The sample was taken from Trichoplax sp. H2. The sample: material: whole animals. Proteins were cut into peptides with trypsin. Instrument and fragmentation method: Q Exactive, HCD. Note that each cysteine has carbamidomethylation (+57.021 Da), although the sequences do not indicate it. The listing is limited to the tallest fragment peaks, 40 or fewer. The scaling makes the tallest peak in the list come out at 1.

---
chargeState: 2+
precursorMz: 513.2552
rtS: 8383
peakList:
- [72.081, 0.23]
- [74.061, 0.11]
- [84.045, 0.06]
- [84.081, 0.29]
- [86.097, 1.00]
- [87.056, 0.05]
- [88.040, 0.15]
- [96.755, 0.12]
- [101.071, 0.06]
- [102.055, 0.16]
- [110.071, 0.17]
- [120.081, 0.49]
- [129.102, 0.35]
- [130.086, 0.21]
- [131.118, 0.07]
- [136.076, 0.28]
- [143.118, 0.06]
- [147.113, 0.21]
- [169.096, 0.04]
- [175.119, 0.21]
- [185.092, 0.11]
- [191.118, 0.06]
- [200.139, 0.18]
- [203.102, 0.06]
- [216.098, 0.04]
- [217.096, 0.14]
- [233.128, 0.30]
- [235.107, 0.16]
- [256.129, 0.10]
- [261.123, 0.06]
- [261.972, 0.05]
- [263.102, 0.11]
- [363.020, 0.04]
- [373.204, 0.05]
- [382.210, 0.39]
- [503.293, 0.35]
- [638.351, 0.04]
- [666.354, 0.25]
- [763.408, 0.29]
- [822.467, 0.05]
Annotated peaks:
175.119,y1
503.293,y5
666.354,y6
763.408,y7
382.210,y7^2
263.102,b2
373.204,y7-18^2
235.107,a2
216.098,internal SAG
233.128,internal PY-28
261.123,internal PY
86.097,imm. L/I
88.040,imm. D
120.081,imm. F
136.076,imm. Y
Possible identities:
- FDPYSAGIR [0.98]
Mass error: -1.9 ppm | Bond coverage: 4 of 8 | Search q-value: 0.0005 | Order not fixed by the main ion series: F1-D2, S5-I8